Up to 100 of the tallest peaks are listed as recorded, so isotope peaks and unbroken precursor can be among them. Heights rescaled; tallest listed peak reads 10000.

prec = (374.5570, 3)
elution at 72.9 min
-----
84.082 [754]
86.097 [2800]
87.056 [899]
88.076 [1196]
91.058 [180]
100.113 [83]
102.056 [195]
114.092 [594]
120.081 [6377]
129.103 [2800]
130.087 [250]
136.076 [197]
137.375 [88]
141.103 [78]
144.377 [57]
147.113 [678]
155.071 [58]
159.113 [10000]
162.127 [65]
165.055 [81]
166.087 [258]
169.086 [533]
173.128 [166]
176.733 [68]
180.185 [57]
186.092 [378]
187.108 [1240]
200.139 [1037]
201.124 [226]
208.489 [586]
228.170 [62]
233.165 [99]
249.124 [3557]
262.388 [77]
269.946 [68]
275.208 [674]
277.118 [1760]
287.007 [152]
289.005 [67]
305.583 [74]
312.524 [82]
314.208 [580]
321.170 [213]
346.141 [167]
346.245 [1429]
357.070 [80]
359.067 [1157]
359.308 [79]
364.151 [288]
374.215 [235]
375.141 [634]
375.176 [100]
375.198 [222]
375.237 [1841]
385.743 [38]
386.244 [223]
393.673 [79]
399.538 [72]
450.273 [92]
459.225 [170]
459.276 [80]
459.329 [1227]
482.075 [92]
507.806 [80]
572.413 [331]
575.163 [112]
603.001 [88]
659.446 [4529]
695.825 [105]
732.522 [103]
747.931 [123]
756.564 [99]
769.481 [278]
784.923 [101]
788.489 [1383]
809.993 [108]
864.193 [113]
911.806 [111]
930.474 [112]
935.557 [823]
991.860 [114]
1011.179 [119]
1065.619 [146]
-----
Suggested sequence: SVFESLIAKK
Confidence in the match: almost certain
Monoisotopic mass: 1120.6492 Da; Precursor mass error: -0.0 ppm; Bond coverage: 8 of 9; Protein: 1-phosphatidylinositol 3-phosphate 5-kinase (PIKFYVE, Q9Y2I7); Organism: Homo sapiens; Precursor neutral mass: 1120.649 Da; Stretches of unproven order: S1-V2
Marked peaks: 84.082 -> immonium K-NH3; 86.097 -> immonium L/I; 102.056 -> immonium E; 120.081 -> immonium F; 129.103 -> y1-H2O+; 130.087 -> y1-NH3+; 147.113 -> y1+; 159.113 -> a2+; 173.128 -> internal SL-CO; 187.108 -> b2+; 200.139 -> internal AK; 201.124 -> internal SL; 249.124 -> internal FE-CO; 275.208 -> y2+; 277.118 -> internal FE; 312.524 -> y8+++; 314.208 -> internal SLI; 346.141 -> internal FES-H2O; 346.245 -> y3+; 364.151 -> internal FES; 385.743 -> y7-H2O++; 459.276 -> y8-H2O++; 459.329 -> y4+; 572.413 -> y5+; 659.446 -> y6+; 788.489 -> y7+; 935.557 -> y8+

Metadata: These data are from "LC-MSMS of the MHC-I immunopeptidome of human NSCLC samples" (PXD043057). The specimen is from Homo sapiens. Sample details: material: lung tumor tissue; clinical group: non-small cell lung carcinoma; extract: MHC class I immunoprecipitation (W6/32), eluted peptides. The samples were not digested with a protease. The mass spectrometer was orbitrap.